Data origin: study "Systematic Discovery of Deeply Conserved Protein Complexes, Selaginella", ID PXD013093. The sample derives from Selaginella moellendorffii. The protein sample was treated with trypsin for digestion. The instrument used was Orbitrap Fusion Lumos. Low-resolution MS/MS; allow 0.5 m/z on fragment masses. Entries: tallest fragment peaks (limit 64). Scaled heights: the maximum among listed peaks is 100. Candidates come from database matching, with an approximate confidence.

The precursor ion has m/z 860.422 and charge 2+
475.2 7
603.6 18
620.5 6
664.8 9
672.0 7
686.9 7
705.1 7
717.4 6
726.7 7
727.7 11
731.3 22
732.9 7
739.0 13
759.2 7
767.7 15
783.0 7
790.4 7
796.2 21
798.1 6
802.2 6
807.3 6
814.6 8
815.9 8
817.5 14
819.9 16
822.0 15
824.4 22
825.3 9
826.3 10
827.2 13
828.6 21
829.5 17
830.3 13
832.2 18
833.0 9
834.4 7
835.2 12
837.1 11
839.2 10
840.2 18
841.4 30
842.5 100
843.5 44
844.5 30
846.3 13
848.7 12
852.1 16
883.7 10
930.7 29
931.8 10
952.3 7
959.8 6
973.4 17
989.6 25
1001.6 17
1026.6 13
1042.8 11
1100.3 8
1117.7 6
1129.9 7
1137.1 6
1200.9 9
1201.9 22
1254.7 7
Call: SGVEM[Oxidation]AQAAQQSGQALK
Conf.: fairly confident
Modifications: oxidation on M5
Elemental formula: C69H118N22O27S
Calculated monoisotopic mass: 1718.8257 Da
Matched intensity: 34%
Cleavages seen: 7 of 16
Marked peaks: 842.5 is y8-NH3, 843.5 is y8-NH3 iso1, 930.7 is y9, 989.6 is b10, 731.3 is y7, 603.6 is y6, 1001.6 is y10, 739.0 is y14^2, 931.8 is y9 iso1, 1200.9 is y12, 1129.9 is y11, 790.4 is b8, 1117.7 is b11